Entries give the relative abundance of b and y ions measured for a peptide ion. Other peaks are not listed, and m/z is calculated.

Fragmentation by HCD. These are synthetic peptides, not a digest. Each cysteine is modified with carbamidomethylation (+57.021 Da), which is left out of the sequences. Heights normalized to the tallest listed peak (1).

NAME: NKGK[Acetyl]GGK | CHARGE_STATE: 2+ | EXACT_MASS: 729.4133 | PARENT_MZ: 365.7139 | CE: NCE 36
m/z (Th)	Intensity	annotation
488.283	1.00	y5
261.156	0.69	y3
431.261	0.25	y4
147.113	0.21	y1
204.134	0.20	y2
616.378	0.16	y6
308.692	0.11	y6^2+
243.145	0.08	b2
470.272	0.07	b4

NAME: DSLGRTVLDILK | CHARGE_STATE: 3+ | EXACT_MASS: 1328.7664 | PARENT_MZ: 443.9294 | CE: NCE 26
m/z (Th)	Intensity	annotation
564.361	1.00	y10^2+
507.819	0.85	y9^2+
203.066	0.16	b2
601.392	0.16	y5
607.877	0.14	y11^2+
488.308	0.09	y4
147.113	0.07	y1
373.281	0.07	y3
260.197	0.06	y2
301.200	0.03	y5^2+
630.321	0.03	b6
729.389	0.03	b7
479.308	0.01	y8^2+
700.460	0.01	y6
801.508	0.01	y7

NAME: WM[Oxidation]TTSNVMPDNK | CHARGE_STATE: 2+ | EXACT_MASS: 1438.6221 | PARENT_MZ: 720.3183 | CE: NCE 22
m/z (Th)	Intensity	annotation
473.235	1.00	y4
1106.515	0.57	y10
334.122	0.31	b2
604.276	0.29	y5
967.401	0.23	b8
261.156	0.17	y2
1005.467	0.13	y9
904.419	0.12	y8
836.361	0.11	b7
435.170	0.06	b3
817.387	0.05	y7
1179.481	0.05	b10
147.113	0.04	y1
1253.550	0.04	y11
376.183	0.02	y3
536.217	0.02	b4
627.279	0.02	y11^2+
737.292	0.01	b6

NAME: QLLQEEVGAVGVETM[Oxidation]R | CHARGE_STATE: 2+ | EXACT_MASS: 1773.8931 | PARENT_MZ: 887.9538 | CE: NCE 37
m/z (Th)	Intensity	annotation
242.150	1.00	b2
355.234	0.60	b3
935.461	0.37	y9
708.334	0.28	y6
175.119	0.26	y1
1034.530	0.15	y10
423.202	0.14	y3
1163.573	0.12	y11
552.245	0.11	y4
807.403	0.11	y7
1292.615	0.11	y12
878.440	0.08	y8
483.293	0.06	b4
612.335	0.05	b5
1420.674	0.05	y13
651.313	0.03	y5
741.378	0.03	b6
1533.758	0.03	y14
322.154	0.02	y2
582.290	0.02	y11^2+

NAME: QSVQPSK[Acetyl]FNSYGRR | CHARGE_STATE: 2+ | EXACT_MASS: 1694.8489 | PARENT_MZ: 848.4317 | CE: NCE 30
m/z (Th)	Intensity	annotation
627.310	1.00	b6
175.119	0.93	y1
784.402	0.81	y13^2+
1253.639	0.80	y10
315.166	0.67	b3
216.098	0.47	b2
691.352	0.35	y11^2+
1521.745	0.35	b13
443.225	0.31	b4
740.886	0.26	y12^2+
638.337	0.12	y5
1381.697	0.10	y11
761.376	0.08	b13^2+

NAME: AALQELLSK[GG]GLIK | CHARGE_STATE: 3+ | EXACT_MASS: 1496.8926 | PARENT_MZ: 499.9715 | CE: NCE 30
m/z (Th)	Intensity	annotation
759.472	1.00	y6
147.113	0.57	y1
872.556	0.54	y7
143.081	0.53	b2
678.417	0.43	y11^2+
1114.683	0.40	y9
430.302	0.34	y4
985.640	0.32	y8
260.197	0.28	y2
672.440	0.24	y5
621.874	0.23	y10^2+
380.240	0.20	y6^2+
436.782	0.17	y7^2+
513.267	0.17	b5
256.166	0.16	b3
626.351	0.13	b6
557.845	0.10	y9^2+
713.935	0.09	y12^2+
187.144	0.08	y3^2+